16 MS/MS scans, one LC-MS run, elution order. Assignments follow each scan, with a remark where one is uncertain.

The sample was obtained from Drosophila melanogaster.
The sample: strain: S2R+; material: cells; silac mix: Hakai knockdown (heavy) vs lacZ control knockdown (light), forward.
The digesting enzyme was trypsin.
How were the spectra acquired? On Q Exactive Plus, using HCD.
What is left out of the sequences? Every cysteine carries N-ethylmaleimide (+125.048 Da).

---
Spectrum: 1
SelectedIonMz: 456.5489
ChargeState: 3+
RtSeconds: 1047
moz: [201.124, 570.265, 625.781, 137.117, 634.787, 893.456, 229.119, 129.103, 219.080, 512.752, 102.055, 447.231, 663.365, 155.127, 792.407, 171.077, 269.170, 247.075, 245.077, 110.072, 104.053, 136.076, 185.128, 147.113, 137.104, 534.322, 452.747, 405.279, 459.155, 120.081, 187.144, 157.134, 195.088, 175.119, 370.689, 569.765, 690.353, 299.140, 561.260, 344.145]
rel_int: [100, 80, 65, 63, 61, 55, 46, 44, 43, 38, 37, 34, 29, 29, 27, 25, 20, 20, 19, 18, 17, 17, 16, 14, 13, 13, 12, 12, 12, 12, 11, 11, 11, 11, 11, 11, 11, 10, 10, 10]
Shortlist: no peptide assigned

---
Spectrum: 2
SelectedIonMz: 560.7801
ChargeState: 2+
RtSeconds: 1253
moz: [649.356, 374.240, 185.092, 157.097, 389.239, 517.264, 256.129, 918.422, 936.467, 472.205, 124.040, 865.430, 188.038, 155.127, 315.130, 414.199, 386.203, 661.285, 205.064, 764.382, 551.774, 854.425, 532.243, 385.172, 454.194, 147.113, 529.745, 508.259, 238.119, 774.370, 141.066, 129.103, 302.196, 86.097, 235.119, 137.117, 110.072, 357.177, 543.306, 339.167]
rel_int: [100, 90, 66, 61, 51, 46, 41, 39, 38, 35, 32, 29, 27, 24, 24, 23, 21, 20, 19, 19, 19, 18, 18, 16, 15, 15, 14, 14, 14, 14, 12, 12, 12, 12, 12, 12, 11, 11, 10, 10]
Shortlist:
1) SPATDPYPHK(+8) (firm)
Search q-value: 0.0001
Interpreted peaks:
mz,ion
155.127,y1
389.239,y3
649.356,y5
764.382,y6
865.430,y7
936.467,y8
517.264,y9++
185.092,b2
256.129,b3
357.177,b4
472.205,b5
137.117,y1-H2O
508.259,y9-H2O++
238.119,b3-H2O
339.167,b4-H2O
454.194,b5-H2O
157.097,a2
551.774,prec-H2O++
235.119,int PH
385.172,int PATD
110.072,H immonium

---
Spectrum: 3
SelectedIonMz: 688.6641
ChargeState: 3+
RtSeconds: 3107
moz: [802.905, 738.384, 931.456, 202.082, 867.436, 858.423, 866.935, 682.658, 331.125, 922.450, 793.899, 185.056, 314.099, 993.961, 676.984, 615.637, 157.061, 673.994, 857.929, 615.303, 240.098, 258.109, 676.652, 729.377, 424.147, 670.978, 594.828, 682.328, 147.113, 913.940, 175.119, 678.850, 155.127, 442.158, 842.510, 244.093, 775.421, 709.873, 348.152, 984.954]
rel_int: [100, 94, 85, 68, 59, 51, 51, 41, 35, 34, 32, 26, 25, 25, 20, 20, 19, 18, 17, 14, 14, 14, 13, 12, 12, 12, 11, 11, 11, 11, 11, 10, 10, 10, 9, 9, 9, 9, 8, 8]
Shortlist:
1) SNEQEGTEGDKIEKELEK selected as M+1 (good)
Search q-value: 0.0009
Interpreted peaks:
mz,ion
147.113,y1
775.421,y6
594.828,y10++
709.873,y12++
738.384,y13++
802.905,y14++
866.935,y15++
931.456,y16++
202.082,b2
331.125,b3
729.377,y13-H2O++
793.899,y14-H2O++
857.929,y15-H2O++
858.423,y15-NH3++
922.450,y16-H2O++
185.056,b2-NH3
314.099,b3-NH3
442.158,b4-NH3
682.328,prec-H2O+++
682.658,prec-NH3+++
240.098,int EQ-H2O
244.093,int NE
258.109,int EQ
867.436,y15++ isotope

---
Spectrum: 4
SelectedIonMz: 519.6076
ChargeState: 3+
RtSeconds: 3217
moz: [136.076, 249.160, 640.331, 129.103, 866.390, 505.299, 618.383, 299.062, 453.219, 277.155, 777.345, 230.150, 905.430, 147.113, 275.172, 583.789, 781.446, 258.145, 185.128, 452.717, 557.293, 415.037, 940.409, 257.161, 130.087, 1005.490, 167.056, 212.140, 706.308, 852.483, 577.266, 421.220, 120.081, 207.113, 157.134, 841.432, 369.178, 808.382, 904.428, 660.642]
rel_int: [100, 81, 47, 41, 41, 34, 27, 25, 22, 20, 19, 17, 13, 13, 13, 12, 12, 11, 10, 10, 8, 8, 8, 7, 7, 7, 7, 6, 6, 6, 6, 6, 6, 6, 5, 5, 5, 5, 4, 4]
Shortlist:
1) YILATKPSEYDQK selected as M+1 (good)
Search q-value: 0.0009
Interpreted peaks:
mz,ion
147.113,y1
275.172,y2
866.390,y7
583.789,y10++
640.331,y11++
277.155,b2
129.103,y1-H2O
130.087,y1-NH3
257.161,y2-H2O
258.145,y2-NH3
249.160,a2
157.134,int LA-CO
185.128,int LA
212.140,int TK-H2O
230.150,int TK
136.076,Y immonium

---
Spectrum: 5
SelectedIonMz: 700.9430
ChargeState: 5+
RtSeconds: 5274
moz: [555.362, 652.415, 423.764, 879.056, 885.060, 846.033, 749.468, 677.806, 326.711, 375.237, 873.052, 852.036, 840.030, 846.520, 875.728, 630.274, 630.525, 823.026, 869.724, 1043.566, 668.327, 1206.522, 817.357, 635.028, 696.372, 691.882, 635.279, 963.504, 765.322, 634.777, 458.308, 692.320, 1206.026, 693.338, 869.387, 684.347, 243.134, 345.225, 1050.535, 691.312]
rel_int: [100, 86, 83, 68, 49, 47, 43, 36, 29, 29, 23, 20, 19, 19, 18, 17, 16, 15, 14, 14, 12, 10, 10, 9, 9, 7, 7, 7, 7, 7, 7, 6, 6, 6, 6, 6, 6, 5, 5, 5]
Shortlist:
1) EIDDEDEEKYRPPPAHHNM(ox)FSVPPPPILGR selected as M+2 (fair)
2) EIDDEDEEKYRPPPAHHN(deam)M(ox)FSVPPPPILGR selected as M+1 (speculative)
A deamidated peptide is hard to tell from a heavier isotope of the unmodified one.
Interpreted peaks, taking the likeliest candidate:
mz,ion
345.225,y3
458.308,y4
555.362,y5
652.415,y6
326.711,y6++
749.468,y7
375.237,y7++
846.520,y8
423.764,y8++
243.134,b2
823.026,b20+++
852.036,b21+++
885.060,b22+++

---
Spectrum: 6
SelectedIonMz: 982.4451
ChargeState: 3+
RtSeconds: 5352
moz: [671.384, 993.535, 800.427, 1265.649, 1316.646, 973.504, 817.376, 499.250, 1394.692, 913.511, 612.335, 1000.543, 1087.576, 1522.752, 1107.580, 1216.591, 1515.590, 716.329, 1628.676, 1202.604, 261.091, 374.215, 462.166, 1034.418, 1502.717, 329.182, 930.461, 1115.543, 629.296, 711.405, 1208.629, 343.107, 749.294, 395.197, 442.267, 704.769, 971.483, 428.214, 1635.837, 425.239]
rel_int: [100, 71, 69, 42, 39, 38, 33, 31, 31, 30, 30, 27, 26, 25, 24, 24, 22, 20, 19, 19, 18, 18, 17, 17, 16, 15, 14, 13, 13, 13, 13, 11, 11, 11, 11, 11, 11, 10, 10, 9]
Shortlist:
1) NCLDKPDDEDSSAINDSSIEPTVQAR selected as M+1 (good)
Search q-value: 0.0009
Interpreted peaks:
mz,ion
374.215,y3
671.384,y6
800.427,y7
913.511,y8
1000.543,y9
1087.576,y10
1202.604,y11
1316.646,y12
343.107,b2
1515.590,b13
1628.676,b14
749.294,b13-H2O++
329.182,int TVQ

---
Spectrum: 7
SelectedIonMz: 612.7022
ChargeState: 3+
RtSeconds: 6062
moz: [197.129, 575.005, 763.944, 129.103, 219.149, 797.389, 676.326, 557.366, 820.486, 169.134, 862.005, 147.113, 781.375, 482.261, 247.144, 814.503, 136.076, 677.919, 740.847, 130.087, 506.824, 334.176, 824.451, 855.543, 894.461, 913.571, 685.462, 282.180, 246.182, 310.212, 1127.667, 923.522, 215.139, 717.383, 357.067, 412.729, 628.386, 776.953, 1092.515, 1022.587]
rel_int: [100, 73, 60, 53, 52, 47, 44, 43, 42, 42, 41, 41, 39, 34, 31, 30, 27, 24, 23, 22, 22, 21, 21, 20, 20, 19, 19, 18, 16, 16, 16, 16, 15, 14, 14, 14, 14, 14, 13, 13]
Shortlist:
1) (+26)-LGLGDVKDVVEKPTIVK (speculative)
Interpreted peaks:
mz,ion
147.113,y1
246.182,y2
557.366,y5
685.462,y6
814.503,y7
913.571,y8
506.824,y9++
1127.667,y10
628.386,y11++
677.919,y12++
763.944,y14++
820.486,y15++
197.129,b2
310.212,b3
482.261,b5
824.451,b8
412.729,b8++
923.522,b9
1022.587,b10
129.103,y1-H2O
130.087,y1-NH3
169.134,a2
215.139,int TI

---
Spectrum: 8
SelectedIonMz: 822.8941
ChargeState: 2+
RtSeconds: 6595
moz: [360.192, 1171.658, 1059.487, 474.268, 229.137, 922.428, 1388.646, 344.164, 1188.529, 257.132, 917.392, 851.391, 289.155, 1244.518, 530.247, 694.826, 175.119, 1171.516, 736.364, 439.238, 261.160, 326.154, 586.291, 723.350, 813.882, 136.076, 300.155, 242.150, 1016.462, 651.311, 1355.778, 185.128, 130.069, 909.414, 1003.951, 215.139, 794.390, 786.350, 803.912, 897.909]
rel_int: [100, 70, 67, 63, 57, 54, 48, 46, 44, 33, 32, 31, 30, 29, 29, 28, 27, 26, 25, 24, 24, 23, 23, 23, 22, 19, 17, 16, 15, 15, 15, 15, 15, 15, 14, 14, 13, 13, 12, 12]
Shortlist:
1) (+26)-VMSIEHADFDGIER (fair)
Interpreted peaks:
mz,ion
175.119,y1
474.268,y4
736.364,y6
851.391,y7
922.428,y8
1059.487,y9
530.247,y9++
1188.529,y10
651.311,y11++
1388.646,y12
694.826,y12++
257.132,b2
344.164,b3
586.291,b5
723.350,b6
794.390,b7
909.414,b8
1171.516,b10
326.154,b3-H2O
439.238,b4-H2O
229.137,a2
813.882,prec-H2O++
300.155,int GIE

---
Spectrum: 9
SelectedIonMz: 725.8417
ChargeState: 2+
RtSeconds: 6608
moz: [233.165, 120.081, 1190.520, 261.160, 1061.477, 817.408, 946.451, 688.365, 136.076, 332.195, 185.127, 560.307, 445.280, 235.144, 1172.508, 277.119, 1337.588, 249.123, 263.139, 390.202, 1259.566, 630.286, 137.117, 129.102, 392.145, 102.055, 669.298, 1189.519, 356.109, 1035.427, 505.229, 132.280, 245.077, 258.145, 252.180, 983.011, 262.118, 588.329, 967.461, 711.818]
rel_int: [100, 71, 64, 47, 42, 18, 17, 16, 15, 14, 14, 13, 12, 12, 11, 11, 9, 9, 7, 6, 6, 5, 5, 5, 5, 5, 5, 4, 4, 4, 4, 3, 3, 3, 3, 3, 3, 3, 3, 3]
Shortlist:
1) LFEDEEQDLFR(+10) (firm)
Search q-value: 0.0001
Interpreted peaks:
mz,ion
185.127,y1
332.195,y2
445.280,y3
560.307,y4
688.365,y5
817.408,y6
946.451,y7
1061.477,y8
1190.520,y9
1337.588,y10
669.298,y10++
261.160,b2
390.202,b3
505.229,b4
1172.508,y9-H2O
233.165,a2
245.077,int ED
249.123,int FE-CO
277.119,int FE
392.145,int FED
102.055,E immonium
120.081,F immonium

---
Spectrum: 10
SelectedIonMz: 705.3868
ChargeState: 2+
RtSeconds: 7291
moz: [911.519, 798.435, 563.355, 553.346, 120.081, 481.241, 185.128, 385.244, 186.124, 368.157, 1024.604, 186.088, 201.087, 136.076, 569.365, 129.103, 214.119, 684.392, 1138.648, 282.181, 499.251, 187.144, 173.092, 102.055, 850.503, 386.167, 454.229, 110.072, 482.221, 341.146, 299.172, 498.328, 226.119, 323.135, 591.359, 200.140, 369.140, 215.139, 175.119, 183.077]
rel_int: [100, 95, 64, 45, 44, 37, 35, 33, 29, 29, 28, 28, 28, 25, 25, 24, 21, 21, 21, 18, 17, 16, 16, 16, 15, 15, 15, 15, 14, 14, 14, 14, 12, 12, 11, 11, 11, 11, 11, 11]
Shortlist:
1) EAANLLNDALSIR(+10) (firm)
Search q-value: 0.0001
Interpreted peaks:
mz,ion
185.128,y1
385.244,y3
498.328,y4
569.365,y5
684.392,y6
798.435,y7
911.519,y8
1024.604,y9
1138.648,y10
201.087,b2
386.167,b4
499.251,b5
183.077,b2-H2O
368.157,b4-H2O
369.140,b4-NH3
481.241,b5-H2O
482.221,b5-NH3
102.055,a1
173.092,a2
186.088,int AN
299.172,int ANL

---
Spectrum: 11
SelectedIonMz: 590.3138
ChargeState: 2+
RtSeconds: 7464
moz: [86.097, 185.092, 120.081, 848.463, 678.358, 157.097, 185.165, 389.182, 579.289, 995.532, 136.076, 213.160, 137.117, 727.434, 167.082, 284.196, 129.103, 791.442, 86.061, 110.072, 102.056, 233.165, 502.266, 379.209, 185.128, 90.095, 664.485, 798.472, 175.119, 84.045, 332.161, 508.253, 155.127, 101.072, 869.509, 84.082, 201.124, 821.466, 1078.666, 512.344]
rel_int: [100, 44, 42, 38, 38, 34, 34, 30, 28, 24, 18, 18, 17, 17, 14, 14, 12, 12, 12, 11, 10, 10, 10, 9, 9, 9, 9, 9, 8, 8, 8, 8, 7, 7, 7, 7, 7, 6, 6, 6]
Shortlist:
1) (ac)-AAFGLVAEGFR (good)
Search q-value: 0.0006
Interpreted peaks:
mz,ion
175.119,y1
379.209,y3
508.253,y4
579.289,y5
678.358,y6
791.442,y7
848.463,y8
995.532,y9
185.092,b2
332.161,b3
389.182,b4
502.266,b5
167.082,b2-H2O
86.061,a1
157.097,a2
185.165,int LV-CO
213.160,int LV
284.196,int LVA
84.045,E-H2O immonium
86.097,L/I immonium
102.056,E immonium
120.081,F immonium

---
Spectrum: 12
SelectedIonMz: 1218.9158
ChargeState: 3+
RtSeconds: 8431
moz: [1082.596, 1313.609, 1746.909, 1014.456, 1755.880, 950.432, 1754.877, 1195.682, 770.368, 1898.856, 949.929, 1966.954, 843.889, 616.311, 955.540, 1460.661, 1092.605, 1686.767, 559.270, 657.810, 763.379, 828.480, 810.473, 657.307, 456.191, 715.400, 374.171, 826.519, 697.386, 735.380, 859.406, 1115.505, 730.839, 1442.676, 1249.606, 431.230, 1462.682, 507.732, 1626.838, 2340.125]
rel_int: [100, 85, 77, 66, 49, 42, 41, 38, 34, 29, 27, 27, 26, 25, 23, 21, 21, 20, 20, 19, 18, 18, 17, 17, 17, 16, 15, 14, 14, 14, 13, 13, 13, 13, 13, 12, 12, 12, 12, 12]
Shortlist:
1) INLKPFISVCEQQEPDPEFPTTPM(ox)PNPEEGK selected as M+2 (good)
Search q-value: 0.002
Interpreted peaks:
mz,ion
559.270,y5
770.368,y7
1014.456,y9
507.732,y9++
1115.505,y10
1313.609,y12
657.307,y12++
1460.661,y13
730.839,y13++
1686.767,y15
843.889,y15++
1898.856,y17
949.929,y17++
826.519,b7
1754.877,b14
1966.954,b16
2340.125,b19
1249.606,y12-CH4SO
1442.676,y13-H2O
374.171,int PEF
456.191,int PM(ox)PN
657.810,y12++ isotope
950.432,y17++ isotope
1755.880,b14 isotope

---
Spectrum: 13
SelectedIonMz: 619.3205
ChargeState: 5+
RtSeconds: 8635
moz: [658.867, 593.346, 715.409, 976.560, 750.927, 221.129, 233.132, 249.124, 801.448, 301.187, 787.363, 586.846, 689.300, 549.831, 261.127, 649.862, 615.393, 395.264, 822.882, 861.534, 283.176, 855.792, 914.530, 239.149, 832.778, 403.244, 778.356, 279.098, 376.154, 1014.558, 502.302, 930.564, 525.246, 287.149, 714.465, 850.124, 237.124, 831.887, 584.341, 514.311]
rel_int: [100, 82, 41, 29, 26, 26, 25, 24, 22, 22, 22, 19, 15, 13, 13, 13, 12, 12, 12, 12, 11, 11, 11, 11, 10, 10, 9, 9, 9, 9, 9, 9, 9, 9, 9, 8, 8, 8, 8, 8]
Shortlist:
1) FTYDATVEHPSELTALMSALIDKKEPGK selected as M+1 (good)
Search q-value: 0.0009
Interpreted peaks:
mz,ion
301.187,y3
801.448,y7
914.530,y8
514.311,y9++
549.831,y10++
593.346,y11++
658.867,y12++
715.409,y13++
750.927,y14++
1014.558,y19++
855.792,y24+++
249.124,b2
689.300,b12++
831.887,b15++
283.176,y3-H2O
584.341,y11-H2O++
649.862,y12-H2O++
787.363,b14-H2O++
822.882,b15-H2O++
221.129,a2
279.098,int YD

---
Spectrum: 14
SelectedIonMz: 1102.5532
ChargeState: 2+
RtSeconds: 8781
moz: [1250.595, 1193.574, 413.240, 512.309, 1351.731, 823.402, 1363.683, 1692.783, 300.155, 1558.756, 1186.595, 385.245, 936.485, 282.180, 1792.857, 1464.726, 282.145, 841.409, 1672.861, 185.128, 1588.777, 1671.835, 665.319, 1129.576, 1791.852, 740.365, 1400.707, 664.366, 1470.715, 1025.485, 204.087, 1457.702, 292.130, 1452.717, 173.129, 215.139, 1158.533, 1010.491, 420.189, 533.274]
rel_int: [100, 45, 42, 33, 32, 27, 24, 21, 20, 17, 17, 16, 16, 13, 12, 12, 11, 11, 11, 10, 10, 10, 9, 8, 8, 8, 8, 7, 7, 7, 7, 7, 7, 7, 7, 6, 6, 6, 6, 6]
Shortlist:
1) (ac)-LSGIVCTIGPASSSVEM(ox)LEK (tentative)
Interpreted peaks:
mz,ion
665.319,y5
1025.485,y9
1193.574,y11
1250.595,y12
1363.683,y13
1464.726,y14
1692.783,y15
1791.852,y16
300.155,b3
413.240,b4
512.309,b5
740.365,b6
841.409,b7
1129.576,y11-CH4SO
1186.595,y12-CH4SO
282.145,b3-H2O
823.402,b7-H2O
936.485,b8-H2O
215.139,a2
385.245,a4
1792.857,y16 isotope

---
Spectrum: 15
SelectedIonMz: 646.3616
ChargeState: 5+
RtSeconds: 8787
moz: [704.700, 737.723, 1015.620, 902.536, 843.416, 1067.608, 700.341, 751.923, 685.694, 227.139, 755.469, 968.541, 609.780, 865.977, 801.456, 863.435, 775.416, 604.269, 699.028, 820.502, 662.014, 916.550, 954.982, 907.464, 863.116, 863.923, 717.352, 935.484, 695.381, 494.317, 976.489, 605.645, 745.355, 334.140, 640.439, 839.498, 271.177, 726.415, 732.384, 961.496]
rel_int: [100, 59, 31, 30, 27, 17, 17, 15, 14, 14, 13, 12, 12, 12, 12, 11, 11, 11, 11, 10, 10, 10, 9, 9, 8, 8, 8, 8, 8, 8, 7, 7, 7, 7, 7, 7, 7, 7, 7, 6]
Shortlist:
1) IKSVLVDFLVGAGIKPVSIASYNHLGNNDGK selected as M+2 (good)
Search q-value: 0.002
Interpreted peaks:
mz,ion
604.269,y6
717.352,y7
609.780,y11++
745.355,y14++
843.416,y16++
907.464,y17++
662.014,y19+++
685.694,y20+++
704.700,y21+++
737.723,y22+++
775.416,y23+++
640.439,b6
755.469,b7
902.536,b8
1015.620,b9

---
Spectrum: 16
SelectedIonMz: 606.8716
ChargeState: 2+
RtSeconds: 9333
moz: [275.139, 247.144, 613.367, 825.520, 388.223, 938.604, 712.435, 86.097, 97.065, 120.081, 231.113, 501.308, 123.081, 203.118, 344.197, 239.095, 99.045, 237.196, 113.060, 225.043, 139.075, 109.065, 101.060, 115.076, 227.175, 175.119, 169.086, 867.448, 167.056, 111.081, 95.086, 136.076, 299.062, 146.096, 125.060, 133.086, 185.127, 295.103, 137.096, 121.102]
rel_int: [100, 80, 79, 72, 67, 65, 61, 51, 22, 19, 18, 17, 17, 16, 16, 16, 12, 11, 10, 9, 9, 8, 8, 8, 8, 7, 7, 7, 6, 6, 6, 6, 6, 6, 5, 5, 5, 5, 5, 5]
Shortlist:
1) (+26)-TFLIVPELVR (fair)
Interpreted peaks:
mz,ion
175.119,y1
613.367,y5
712.435,y6
825.520,y7
938.604,y8
275.139,b2
388.223,b3
501.308,b4
247.144,a2
227.175,int LI
86.097,L/I immonium
120.081,F immonium